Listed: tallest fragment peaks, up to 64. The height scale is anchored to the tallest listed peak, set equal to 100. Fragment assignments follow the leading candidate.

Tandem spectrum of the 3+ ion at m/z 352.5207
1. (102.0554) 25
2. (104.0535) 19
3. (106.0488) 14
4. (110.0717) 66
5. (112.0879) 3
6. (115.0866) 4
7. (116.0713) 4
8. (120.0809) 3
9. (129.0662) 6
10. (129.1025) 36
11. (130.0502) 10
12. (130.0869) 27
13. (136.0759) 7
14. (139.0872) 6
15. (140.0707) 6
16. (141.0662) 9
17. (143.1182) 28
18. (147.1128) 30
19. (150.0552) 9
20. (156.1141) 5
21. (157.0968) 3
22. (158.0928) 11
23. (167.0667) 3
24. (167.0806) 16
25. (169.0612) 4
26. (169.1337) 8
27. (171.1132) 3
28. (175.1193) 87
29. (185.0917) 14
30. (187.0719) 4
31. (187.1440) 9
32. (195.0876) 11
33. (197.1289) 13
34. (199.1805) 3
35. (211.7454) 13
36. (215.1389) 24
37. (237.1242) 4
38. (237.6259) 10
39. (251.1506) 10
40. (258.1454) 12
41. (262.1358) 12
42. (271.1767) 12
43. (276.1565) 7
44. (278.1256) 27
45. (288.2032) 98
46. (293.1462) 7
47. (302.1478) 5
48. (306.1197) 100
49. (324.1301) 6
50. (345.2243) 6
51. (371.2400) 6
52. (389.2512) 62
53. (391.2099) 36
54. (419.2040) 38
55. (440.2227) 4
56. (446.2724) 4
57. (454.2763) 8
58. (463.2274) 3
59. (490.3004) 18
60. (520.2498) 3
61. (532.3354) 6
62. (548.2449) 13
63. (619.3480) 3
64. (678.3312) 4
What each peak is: a1 = 102.0554, imm H = 110.0717, imm R-NH3 = 112.0879, y1-NH3 = 158.0928, b2-H2O = 169.0612, y1 = 175.1193, b2 = 187.0719, int(TL-CO) = 187.1440, int(GH) = 195.0876, int(TL-H2O) = 197.1289, int(TL) = 215.1389, int(HL) = 251.1506, y2-NH3 = 271.1767, y2 = 288.2032, b3-H2O = 306.1197, b3 = 324.1301, y3-H2O = 371.2400, y3 = 389.2512, b4-H2O = 419.2040, y4 = 490.3004, b5-H2O = 548.2449, y5 = 619.3480
ID: EGHLETTLR (confident)
Bonds covered: 7 of 8
Organism: Bacillus subtilis
Precursor neutral mass: 1054.540 Da
Order not shown by the fragments: E1-G2

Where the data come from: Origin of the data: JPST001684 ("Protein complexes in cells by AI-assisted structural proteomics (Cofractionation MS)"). The biological material was derived from Bacillus subtilis subsp. subtilis str. 168. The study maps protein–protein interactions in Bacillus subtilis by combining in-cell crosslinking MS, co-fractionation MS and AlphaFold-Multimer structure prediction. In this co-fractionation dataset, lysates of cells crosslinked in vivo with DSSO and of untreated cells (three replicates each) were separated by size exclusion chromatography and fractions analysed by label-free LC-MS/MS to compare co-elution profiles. Conditions of this sample: strain: 168. Protein digestion was performed with trypsin. These spectra were measured on Q Exactive.